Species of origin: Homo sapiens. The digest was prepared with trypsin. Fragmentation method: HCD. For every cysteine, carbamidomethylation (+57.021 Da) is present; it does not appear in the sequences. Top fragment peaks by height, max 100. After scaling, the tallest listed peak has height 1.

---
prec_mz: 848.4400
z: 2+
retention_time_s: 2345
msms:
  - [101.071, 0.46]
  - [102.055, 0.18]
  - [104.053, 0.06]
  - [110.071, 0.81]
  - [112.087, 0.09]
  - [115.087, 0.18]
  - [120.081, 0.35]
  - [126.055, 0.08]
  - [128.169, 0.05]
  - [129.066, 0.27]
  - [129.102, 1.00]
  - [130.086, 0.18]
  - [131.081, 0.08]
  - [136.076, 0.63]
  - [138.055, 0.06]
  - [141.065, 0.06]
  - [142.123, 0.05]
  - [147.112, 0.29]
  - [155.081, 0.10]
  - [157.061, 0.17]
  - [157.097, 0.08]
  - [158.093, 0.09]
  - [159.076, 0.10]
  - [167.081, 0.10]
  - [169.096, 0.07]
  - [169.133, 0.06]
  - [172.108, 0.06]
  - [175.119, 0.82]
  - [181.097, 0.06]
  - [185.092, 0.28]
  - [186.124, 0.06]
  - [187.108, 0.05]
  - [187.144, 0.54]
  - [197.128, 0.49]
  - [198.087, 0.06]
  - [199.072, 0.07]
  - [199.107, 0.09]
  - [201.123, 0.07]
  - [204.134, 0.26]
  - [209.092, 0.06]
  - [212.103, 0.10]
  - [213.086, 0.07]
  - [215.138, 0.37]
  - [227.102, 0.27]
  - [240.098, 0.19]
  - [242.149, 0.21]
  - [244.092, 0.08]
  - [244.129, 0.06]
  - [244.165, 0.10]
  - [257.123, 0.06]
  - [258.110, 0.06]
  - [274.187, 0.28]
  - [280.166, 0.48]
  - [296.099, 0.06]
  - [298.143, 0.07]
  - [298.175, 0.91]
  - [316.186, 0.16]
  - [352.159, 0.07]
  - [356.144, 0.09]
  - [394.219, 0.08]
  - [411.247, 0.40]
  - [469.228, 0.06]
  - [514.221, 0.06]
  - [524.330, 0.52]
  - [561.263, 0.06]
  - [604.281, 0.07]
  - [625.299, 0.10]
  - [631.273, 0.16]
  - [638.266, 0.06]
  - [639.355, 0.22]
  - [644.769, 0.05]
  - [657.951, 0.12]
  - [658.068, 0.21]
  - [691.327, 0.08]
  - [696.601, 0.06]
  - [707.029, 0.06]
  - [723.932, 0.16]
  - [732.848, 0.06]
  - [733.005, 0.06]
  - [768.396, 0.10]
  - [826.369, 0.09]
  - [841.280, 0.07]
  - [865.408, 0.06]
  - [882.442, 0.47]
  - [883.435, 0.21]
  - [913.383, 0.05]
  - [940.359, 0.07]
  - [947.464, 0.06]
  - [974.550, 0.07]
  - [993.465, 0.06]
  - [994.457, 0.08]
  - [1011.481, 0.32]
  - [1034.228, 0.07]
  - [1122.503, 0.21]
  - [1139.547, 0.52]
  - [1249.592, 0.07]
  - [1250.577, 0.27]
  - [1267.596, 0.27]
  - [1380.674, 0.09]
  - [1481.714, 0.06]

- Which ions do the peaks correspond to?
  175.119 [y1 +R], 274.187 [y2 +V], 411.247 [y3 +H], 524.330 [y4 +L], 639.355 [y5 +D], 768.396 [y6 +E], 882.442 [y7 +N], 1011.481 [y8 +E], 1139.547 [y9 +Q], 1267.596 [y10 +Q], 1380.674 [y11 +L], 1481.714 [y12 +T], 215.138 [b2 +IT], 316.186 [b3 +T], 158.093 [y1-NH3], 394.219 [y3-NH3], 865.408 [y7-NH3], 993.465 [y8-H2O], 994.457 [y8-NH3], 1122.503 [y9-NH3], 561.263 [y9-H2O²⁺], 1249.592 [y10-H2O], 1250.577 [y10-NH3], 625.299 [y10-H2O²⁺], 732.848 [y12-NH3²⁺], 197.128 [b2-H2O], 298.175 [b3-H2O], 187.144 [a2], 240.098 [internal QE-H2O], 242.149 [internal LQ], 244.092 [internal EN], 257.123 [internal QQ], 258.110 [internal QE], 101.071 [imm. Q], 102.055 [imm. E], 110.071 [imm. H], 112.087 [imm. R-NH3]

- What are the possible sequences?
  ITTLQQENEDLHVR (99%)

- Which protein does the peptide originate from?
  Coiled-coil domain-containing protein 69 (CCDC69, A6NI79), residues 216 to 229.

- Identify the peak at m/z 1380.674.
  The peak at m/z 1380.674 is y11: the last 11 residues (LQQENEDLHVR), charge 1+.

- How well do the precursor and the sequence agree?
  Calculation gives m/z 848.4367, hence an error of +3.9 ppm.

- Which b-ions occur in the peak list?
  b2 and b3.